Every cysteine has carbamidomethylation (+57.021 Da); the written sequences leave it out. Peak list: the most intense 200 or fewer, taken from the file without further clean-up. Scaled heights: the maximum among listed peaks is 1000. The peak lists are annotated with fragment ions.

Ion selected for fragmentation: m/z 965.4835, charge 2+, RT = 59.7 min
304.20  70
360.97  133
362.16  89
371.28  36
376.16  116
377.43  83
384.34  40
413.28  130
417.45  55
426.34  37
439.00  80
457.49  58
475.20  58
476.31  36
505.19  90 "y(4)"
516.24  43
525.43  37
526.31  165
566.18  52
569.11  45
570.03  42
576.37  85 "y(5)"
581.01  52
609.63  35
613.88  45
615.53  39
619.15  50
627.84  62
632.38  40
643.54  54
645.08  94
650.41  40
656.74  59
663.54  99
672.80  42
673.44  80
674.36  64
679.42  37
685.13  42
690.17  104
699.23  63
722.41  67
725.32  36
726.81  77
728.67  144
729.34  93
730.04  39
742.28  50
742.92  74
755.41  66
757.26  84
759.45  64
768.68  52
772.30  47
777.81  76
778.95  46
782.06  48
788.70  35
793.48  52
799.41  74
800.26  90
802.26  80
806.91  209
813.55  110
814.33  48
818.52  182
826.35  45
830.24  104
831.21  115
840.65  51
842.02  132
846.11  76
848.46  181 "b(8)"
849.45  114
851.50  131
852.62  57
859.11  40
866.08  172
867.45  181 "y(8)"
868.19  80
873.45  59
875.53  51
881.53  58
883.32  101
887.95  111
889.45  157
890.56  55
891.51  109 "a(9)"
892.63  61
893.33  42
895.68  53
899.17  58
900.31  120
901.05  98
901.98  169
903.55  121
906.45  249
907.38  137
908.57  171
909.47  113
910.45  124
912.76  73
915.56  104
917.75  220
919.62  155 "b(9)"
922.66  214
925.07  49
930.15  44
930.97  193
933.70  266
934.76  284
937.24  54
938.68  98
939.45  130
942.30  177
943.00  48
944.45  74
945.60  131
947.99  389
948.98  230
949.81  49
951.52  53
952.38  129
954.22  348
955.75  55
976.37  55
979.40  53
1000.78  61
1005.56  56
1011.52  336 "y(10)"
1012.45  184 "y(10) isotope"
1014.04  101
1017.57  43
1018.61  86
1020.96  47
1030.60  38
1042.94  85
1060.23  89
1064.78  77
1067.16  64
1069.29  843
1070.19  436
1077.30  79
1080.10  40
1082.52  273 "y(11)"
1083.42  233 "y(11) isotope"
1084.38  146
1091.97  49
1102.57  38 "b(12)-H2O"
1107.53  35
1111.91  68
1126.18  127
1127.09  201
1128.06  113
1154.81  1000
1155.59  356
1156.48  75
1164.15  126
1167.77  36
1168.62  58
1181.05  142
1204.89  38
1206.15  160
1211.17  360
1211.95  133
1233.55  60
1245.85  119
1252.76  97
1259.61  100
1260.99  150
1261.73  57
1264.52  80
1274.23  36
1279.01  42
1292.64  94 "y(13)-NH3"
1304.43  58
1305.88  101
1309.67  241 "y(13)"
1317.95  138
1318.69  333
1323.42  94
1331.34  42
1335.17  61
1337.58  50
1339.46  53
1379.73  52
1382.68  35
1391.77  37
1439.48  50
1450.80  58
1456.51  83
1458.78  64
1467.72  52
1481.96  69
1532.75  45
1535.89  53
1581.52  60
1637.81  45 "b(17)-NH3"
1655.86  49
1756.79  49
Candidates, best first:
1) SLSSVFNIAGSGM(+15.99)SAQTTR [99%]
Molecular formula: C79H132N24O30S
Precursor error: +13.6 ppm
Explained intensity: 11%
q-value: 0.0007

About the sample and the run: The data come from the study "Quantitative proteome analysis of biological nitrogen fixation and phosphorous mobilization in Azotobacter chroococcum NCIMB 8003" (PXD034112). Conditions of this sample: organism: Azotobacter chroococcum; strain: NCIMB 8003; material: cells. The peptides result from digestion with trypsin. Instrument: Orbitrap Fusion (fragmentation by CID). Low-resolution MS/MS; allow 0.5 m/z on fragment masses.